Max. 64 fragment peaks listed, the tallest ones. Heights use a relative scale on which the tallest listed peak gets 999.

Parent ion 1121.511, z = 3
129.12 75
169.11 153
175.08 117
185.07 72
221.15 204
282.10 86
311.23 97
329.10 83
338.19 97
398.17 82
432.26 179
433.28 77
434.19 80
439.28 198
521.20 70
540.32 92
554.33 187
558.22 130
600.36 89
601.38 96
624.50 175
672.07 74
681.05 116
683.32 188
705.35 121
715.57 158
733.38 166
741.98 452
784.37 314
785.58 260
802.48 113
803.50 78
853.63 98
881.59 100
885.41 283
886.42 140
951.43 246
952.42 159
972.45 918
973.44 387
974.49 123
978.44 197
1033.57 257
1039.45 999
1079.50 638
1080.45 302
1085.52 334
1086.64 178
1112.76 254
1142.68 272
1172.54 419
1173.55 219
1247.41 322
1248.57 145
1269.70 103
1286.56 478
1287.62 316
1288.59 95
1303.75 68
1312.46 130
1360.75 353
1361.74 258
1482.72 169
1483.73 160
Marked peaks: 175.08 = y_1 +R | 338.19 = y_2 +Y | 439.28 = y_3 +T | 554.33 = y_4 +D | 683.32 = y_5 +E | 784.37 = y_6 +T | 885.41 = y_7 +T | 972.45 = y_8 +S | 1085.52 = y_9 +L | 1172.54 = y_10 +S | 1286.56 = y_11 +N | 1482.72 = y_13 +PV | 741.98 = y_13^2+ | 1142.68 = y_22^2+ | 329.10 = b_3 +KEA | 558.22 = b_6 +GGD | 705.35 = b_7 +F | 978.44 = b_10 +GSE | 1079.50 = b_11 +T | 624.50 = b_13^2+ +PA | 1360.75 = b_14 +L | 681.05 = b_14^2+ | 1039.45 = b_22^2+ | 434.19 = y_7-H2O^2+ | 311.23 = b_3-H2O | 672.07 = b_14-H2O^2+ | 802.48 = b_17-H2O^2+ | 540.32 = b_11^2+ or b_6-H2O | 886.42 = y_7 M+1 | 973.44 = y_8 M+1 | 1080.45 = b_11 M+1 | 1086.64 = y_9 M+1 | 1173.55 = y_10 M+1 | 1287.62 = y_11 M+1 | 1361.74 = b_14 M+1 | 1483.73 = y_13 M+1
Best hit: KEAGGDFGSETPALSSSGDSPVNSLSTTEDTYR
Reliability: 99%
Also possible: none close
Formula: C139H216N38O59; Calculated mass: 3361.5070 Da; Explained intensity: 71%; Bond coverage: 19 of 32; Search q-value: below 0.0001; Protein: Protein TANC1 (Tanc1, Q0VGY8); Location: 18-50; Measured neutral mass: 3361.511 Da

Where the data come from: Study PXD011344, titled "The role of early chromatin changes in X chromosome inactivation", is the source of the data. The sample material stems from Mus musculus. Experimental condition: strain: TX1072 female embryonic stem cell line or derived clone; material: embryonic stem cell nuclear extract; extract: anti-FLAG immunoprecipitation, on-bead digest. The digestion used trypsin. Instrument and fragmentation method: Orbitrap Fusion, HCD. The fragment scans are low resolution (about ±0.5 m/z).